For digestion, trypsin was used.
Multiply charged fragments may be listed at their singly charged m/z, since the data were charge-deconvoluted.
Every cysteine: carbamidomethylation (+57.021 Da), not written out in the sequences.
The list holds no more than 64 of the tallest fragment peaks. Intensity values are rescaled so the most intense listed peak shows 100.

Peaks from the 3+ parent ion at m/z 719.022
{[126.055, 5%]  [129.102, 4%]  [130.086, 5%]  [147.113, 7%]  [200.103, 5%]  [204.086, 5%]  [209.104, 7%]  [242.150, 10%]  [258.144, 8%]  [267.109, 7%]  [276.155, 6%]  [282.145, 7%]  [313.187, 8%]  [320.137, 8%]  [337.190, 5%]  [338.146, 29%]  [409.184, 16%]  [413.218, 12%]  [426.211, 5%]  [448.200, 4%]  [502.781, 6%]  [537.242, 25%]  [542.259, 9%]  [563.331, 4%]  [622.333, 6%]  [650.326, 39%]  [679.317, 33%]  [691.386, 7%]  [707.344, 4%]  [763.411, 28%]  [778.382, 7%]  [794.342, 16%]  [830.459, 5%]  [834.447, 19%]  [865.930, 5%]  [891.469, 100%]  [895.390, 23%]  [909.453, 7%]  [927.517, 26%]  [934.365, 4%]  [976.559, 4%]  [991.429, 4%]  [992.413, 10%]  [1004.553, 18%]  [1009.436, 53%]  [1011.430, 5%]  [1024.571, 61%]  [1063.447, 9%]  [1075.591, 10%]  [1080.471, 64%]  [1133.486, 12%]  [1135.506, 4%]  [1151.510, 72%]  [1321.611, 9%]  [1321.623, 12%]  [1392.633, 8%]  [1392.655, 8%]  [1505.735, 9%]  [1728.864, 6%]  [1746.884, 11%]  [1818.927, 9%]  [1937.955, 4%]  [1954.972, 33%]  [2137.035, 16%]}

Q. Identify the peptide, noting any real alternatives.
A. AEHAQLLAGLAANTDHEHEK (99%)

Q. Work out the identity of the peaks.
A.
147.113 y1
276.155 y2
413.218 y3
542.259 y4
679.317 y5
794.342 y6
895.390 y7
448.200 y7²⁺
1009.436 y8
1080.471 y9
1151.510 y10
1321.611 y12
1392.655 y13
1505.735 y14
1746.884 y16
1954.972 y18
338.146 b3
409.184 b4
537.242 b5
650.326 b6
763.411 b7
834.447 b8
891.469 b9
1004.553 b10
502.781 b10²⁺
1075.591 b11
129.102 y1-H2O
130.086 y1-NH3
258.144 y2-H2O
991.429 y8-H2O
992.413 y8-NH3
1063.447 y9-NH3
1728.864 y16-H2O
1937.955 y18-NH3
320.137 b3-H2O
622.333 a6
976.559 a10
200.103 int(AQ)
209.104 int(HA)
242.150 int(QL)
267.109 int(EH)
313.187 int(AQL)